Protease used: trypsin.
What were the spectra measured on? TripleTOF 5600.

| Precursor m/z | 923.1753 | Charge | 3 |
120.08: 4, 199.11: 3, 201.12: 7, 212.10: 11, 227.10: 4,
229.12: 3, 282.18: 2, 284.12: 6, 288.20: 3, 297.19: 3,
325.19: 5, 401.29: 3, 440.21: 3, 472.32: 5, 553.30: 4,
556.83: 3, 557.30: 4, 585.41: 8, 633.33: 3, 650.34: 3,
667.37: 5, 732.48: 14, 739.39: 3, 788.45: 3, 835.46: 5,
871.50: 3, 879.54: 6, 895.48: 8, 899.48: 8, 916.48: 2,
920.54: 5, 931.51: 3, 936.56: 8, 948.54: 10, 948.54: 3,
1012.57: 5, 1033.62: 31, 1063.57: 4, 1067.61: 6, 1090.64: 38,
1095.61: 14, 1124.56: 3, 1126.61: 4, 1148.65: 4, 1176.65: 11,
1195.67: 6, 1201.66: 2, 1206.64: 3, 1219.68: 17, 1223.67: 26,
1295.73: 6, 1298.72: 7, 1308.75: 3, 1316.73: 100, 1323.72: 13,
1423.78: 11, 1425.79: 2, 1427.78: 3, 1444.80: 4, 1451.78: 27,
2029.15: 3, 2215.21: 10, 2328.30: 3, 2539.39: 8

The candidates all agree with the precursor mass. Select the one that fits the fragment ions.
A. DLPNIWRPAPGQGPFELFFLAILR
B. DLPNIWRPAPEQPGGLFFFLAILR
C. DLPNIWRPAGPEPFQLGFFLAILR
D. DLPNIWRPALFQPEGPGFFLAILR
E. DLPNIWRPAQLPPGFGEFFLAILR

Chosen: D (DLPNIWRPALFQPEGPGFFLAILR). The matched b and y ions number 16 for A, 16 for B, 18 for C, 25 for D and 16 for E.

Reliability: 99%
Ions assigned: F immonium = 120.08; PE-CO internal = 199.11; a2 = 201.12; PN internal = 212.10; PE internal = 227.10; b2 = 229.12; PAL internal = 282.18; PEG internal = 284.12; y2 = 288.20; LPN internal = 325.19; y3 = 401.29; b4 = 440.21; y4 = 472.32; b5 = 553.30; y5 = 585.41; PNIWR internal = 667.37; y6 = 732.48; y7 = 879.54; b7 = 895.48; b16^2 = 916.48; y8 = 936.56; y9 = 1033.62; b9 = 1063.57; y10 = 1090.64; a10 = 1148.65; b10 = 1176.65; y11-H2O = 1201.66; y11 = 1219.68; a11 = 1295.73; y12-H2O = 1298.72; y12 = 1316.73; b11 = 1323.72; a12 = 1423.78; y13-NH3 = 1427.78; y13 = 1444.80; b12 = 1451.78; y18 = 2029.15; y19 = 2215.21; y20 = 2328.30; y22 = 2539.39